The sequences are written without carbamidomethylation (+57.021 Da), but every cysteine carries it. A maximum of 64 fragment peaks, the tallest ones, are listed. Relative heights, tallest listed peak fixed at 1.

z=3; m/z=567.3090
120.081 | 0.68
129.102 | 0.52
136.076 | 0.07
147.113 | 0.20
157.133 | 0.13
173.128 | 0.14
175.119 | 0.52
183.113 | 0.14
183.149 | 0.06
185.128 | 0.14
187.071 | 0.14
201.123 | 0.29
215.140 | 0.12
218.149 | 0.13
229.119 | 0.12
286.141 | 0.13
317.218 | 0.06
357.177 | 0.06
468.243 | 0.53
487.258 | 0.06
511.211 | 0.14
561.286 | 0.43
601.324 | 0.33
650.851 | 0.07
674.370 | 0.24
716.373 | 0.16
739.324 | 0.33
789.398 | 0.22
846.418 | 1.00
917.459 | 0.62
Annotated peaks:
m/z 147.113: y1 +K
m/z 218.149: y2 +A
m/z 317.218: y3 +V
m/z 561.286: y5 +DE
m/z 674.370: y6 +I
m/z 789.398: y7 +D
m/z 846.418: y8 +G
m/z 917.459: y9 +A
m/z 187.071: b2 +AD
m/z 286.141: b3 +V
m/z 129.102: y1-H2O
m/z 201.123: y2-NH3
m/z 468.243: b5-H2O
m/z 157.133: internal LA-CO
m/z 185.128: internal LA
m/z 215.140: internal TL
m/z 229.119: internal DI
m/z 357.177: internal LAGD
Peptide matches:
  ADVVTLALAGDIDEVAK [very high, 99%]
Calculated monoisotopic mass: 1698.9040 Da | Mass error: +0.7 ppm | Share of listed intensity explained: 65% | Bond coverage: 10 of 16 | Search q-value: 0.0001 | Protein match: Sulfate ABC transporter (sbp-II, Q88CK9) | Residues: 88-104 | Organism: Pseudomonas putida | Order taken from the database: A1-D2, V4-L8, D13-E14

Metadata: The sample analysed here came from Pseudomonas putida KT2440. Sample details: strain: PaW85 (KT2440 isogenic); material: whole cells; genotype: rluA deletion; medium: M9 glucose + casamino acids; time: mid-log phase. The digesting enzyme was trypsin. Data were collected on LTQ Orbitrap XL.